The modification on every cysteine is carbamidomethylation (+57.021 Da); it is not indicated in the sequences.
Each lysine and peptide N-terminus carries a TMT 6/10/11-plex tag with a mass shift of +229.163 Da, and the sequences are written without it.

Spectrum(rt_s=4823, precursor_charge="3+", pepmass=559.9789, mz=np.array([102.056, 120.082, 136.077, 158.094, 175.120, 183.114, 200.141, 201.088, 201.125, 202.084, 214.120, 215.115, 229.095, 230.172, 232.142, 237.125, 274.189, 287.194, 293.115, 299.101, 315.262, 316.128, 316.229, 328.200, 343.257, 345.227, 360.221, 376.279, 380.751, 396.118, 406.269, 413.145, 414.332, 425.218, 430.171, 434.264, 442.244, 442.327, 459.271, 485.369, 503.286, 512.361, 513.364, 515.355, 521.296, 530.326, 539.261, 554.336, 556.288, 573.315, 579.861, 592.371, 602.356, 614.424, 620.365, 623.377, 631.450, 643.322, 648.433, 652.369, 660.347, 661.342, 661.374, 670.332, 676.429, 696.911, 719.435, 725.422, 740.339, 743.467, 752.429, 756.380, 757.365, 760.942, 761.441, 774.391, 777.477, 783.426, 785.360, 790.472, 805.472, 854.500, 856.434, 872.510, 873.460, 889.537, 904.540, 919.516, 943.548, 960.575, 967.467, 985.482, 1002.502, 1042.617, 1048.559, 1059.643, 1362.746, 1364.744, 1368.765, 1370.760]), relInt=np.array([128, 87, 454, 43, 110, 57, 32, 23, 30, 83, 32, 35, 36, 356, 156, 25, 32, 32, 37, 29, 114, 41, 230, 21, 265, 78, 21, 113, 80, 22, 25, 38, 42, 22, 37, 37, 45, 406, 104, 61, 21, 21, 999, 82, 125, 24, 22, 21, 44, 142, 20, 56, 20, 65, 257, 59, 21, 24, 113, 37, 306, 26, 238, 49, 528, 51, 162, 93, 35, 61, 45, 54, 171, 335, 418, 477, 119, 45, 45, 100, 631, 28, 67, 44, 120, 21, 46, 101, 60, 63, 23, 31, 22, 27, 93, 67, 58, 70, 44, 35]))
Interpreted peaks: 175.120 y1 +R, 232.142 y2 +G, 345.227 y3 +I, 459.271 y4 +N, 573.315 y5 +N, 660.347 y6 +S, 774.391 y7 +N, 873.460 y8 +V, 1002.502 y9 +E, 343.257 b1 +I, 442.327 b2 +V, 513.364 b3 +A, 676.429 b4 +Y, 805.472 b5 +E, 904.540 b6 +V, 158.094 y1-17, 215.115 y2-17, 328.200 y3-17, 442.244 y4-17, 556.288 y5-17, 643.322 y6-17, 756.380 y7-18, 757.365 y7-17, 856.434 y8-17, 985.482 y9-17, 315.262 a1, 414.332 a2, 485.369 a3, 648.433 a4, 777.477 a5, 202.084 int. NS, 214.120 int. VN, 229.095 int. NN, 293.115 int. YE, 316.128 int. NSN, 430.171 int. NSNN, 102.056 imm(E), 136.077 imm(Y), 230.172 cleaved tag
Top hit: IVAYEVNSNNIGR 99%
Mods: only the fixed ones | Share of listed intensity explained: 61% | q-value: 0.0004 | Protein: Alkyl hydroperoxide reductase C (Dhaf_0476, B8FTZ4) | Position in protein: 131-143 | Species: Desulfitobacterium hafniense | Observed mass: 1676.915 Da | Residues the ladder does not order: none

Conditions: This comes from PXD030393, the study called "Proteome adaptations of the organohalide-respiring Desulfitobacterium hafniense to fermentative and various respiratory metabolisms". The sample was sourced from Desulfitobacterium hafniense DCB-2. The protein sample was treated with trypsin for digestion. Measured on Orbitrap Fusion Lumos (HCD).